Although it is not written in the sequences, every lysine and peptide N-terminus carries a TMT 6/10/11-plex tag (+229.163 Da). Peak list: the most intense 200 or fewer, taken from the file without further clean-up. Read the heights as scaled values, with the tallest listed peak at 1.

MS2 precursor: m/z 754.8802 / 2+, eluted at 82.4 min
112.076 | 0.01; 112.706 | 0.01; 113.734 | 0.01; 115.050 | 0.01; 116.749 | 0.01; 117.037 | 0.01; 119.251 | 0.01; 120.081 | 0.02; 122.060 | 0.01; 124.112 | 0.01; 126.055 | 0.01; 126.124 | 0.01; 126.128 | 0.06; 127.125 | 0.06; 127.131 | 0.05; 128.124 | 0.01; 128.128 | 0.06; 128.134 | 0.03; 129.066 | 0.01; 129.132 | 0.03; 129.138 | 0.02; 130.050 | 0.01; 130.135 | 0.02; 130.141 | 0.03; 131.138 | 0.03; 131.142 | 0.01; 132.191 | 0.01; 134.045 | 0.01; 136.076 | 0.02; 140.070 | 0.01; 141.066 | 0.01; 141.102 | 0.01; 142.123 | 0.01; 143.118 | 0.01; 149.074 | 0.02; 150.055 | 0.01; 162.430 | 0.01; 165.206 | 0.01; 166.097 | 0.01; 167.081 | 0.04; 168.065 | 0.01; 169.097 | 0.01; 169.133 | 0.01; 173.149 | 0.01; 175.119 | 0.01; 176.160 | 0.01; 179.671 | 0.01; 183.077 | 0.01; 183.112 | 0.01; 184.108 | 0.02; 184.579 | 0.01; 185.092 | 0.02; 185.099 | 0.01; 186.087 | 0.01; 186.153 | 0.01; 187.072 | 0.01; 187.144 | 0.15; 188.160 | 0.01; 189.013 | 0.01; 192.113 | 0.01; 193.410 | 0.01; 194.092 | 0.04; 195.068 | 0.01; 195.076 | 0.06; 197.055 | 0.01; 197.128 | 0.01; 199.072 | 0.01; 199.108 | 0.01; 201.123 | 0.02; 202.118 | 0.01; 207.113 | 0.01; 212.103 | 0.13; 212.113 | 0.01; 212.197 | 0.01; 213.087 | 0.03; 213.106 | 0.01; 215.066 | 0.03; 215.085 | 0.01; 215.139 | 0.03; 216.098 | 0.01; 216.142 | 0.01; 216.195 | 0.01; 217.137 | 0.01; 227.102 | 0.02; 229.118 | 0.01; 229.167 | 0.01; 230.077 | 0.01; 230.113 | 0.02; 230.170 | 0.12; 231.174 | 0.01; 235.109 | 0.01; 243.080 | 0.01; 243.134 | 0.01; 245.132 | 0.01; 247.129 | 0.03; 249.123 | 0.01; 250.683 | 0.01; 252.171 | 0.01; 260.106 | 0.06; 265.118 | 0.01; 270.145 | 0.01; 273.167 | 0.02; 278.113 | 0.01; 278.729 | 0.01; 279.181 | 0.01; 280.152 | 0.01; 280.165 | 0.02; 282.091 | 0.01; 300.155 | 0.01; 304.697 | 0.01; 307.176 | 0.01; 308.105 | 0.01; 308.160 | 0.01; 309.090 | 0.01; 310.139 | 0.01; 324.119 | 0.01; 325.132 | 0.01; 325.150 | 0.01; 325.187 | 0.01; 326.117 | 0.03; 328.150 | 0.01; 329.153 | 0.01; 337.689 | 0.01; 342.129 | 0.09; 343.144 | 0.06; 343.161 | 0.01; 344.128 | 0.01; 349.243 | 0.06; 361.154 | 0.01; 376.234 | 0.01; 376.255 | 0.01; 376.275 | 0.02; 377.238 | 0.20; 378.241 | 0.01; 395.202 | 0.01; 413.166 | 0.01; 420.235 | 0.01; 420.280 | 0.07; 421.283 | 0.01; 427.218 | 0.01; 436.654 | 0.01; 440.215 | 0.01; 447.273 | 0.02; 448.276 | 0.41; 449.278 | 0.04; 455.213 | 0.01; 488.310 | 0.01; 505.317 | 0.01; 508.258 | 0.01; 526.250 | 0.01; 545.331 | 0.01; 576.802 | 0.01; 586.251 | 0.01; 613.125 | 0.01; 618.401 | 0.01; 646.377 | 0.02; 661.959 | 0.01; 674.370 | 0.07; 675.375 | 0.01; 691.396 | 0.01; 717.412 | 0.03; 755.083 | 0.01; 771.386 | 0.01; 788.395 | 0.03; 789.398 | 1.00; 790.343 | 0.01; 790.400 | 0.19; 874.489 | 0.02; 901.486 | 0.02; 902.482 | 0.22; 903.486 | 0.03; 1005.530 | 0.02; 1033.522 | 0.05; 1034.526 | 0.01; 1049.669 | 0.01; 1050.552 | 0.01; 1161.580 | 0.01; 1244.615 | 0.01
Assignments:
- y1 +D, 134.05
- y2 +I, 247.13
- b1 +F, 377.24
- b2 +A, 448.28
- b3 +P, 545.33
- b4 +E, 674.37
- b5 +D, 789.40
- b6 +I, 902.48
- b7 +M, 1033.52
- b8 +Q, 1161.58
- y2-H2O, 229.12
- b5-H2O, 771.39
- b9-H2O, 1244.62
- a1, 349.24
- a2, 420.28
- a4, 646.38
- a6, 874.49
- a7, 1005.53
- internal-AP-CO, 141.10
- internal-AP, 169.10
- internal-TI-CO, 187.14
- internal-TI-H2O, 197.13
- internal-PE-CO, 199.11
- internal-QT-CO, 202.12
- internal-QT-H2O, 212.10
- internal-TI, 215.14
- internal-IM-CO, 217.14
- internal-PE, 227.10
- internal-QT, 230.11
- internal-IM, 245.13
- internal-MQ, 260.11
- internal-PED-H2O, 324.12
- internal-PED, 342.13
- internal-MQT-H2O, 343.14
- internal-MQT, 361.15
- internal-APED, 413.17
- internal-PEDI, 455.21
- internal-PEDIM, 586.25
- immonium F, 120.08
- tag ion, 230.17
- reporter, 126.12
- reporter, 126.13
- reporter, 127.13
- reporter, 127.13
- reporter, 128.12
- reporter, 128.13
- reporter, 128.13
- reporter, 129.13
- reporter, 129.14
- reporter, 130.14
- reporter, 130.14
- reporter, 131.14
- reporter, 131.14
- internal-TI iso1, 216.14
- tag ion iso1, 231.17
- b1 iso1, 378.24
- a2 iso1, 421.28
- b2 iso1, 449.28
- b4 iso1, 675.38
- b5 iso1, 790.40
- b6 iso1, 903.49
- b7 iso1, 1034.53
Top candidate: FAPEDIMQTID
Confidence: 0.99
Next best: -
Precursor error: +1.8 ppm | Share of listed intensity explained: 78% | Cleavages seen: 10 of 10 | Precursor neutral mass: 1507.746 Da

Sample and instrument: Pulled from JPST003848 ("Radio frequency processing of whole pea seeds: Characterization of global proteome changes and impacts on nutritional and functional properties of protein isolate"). The biological source of the sample is Lathyrus oleraceus subsp. oleraceus. Sample details: material: seed protein isolate. Digested with trypsin. MS instrument: Q Exactive | fragmentation: HCD.